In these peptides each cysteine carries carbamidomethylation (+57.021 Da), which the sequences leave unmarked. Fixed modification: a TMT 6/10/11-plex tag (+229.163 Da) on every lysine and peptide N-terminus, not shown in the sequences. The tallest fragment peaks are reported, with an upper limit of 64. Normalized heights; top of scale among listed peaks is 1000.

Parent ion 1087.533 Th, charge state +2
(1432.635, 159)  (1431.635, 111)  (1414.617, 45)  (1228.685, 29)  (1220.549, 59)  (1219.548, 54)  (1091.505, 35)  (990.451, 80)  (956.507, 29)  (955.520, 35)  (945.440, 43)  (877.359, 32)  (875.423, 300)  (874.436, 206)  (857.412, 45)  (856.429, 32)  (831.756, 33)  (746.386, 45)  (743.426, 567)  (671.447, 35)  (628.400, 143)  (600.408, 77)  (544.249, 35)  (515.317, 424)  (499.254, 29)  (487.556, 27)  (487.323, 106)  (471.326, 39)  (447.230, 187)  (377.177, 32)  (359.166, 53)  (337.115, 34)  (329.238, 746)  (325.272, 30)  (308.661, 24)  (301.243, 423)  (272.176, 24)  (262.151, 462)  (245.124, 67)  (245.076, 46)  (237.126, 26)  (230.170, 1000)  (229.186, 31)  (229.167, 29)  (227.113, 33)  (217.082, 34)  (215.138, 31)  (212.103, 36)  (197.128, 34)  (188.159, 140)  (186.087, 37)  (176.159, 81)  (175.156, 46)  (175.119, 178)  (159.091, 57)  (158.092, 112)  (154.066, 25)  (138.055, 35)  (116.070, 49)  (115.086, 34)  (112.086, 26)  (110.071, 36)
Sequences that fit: {"VWLDPNETN(deam)EIANAN(deam)SR": "75%", "VWLDPNETN(deam)EIAN(deam)ANSR": "20%"}
Same sequence; the site is what is uncertain.
From protein: Large ribosomal subunit protein eL19 (RPL19, P84098)
Precursor neutral mass: 2173.051 Da
Identified fragments (best match): imm. R-NH3 = 112.086; y1-NH3 = 158.092; imm. W = 159.091; y1 = 175.119; internal AN = 186.087; internal PN = 212.103; internal TN(deam) = 217.082; intact tag = 230.170; internal N(deam)E = 245.076; y2-NH3 = 245.124; y2 = 262.151; a1 = 301.243; b1 = 329.238; y3-H2O = 359.166; y3 = 377.177; a2 = 487.323; b2 = 515.317; y5-H2O = 544.249; a3 = 600.408; b3 = 628.400; b4 = 743.426; y7 = 746.386; y8-H2O = 857.412; y8 = 875.423; y9 = 990.451; y10 = 1091.505; y11 = 1220.549; y13-NH3 = 1414.617; y13 = 1431.635; y13 M+1 = 1432.635

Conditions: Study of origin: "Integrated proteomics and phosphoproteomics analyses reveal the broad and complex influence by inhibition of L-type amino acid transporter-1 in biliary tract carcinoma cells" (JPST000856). Taxon: Homo sapiens. Recorded for this sample: strain: KKU-100; material: biliary tract cancer cells; extract: whole proteome. The digest was prepared with trypsin. These spectra were measured on Q Exactive.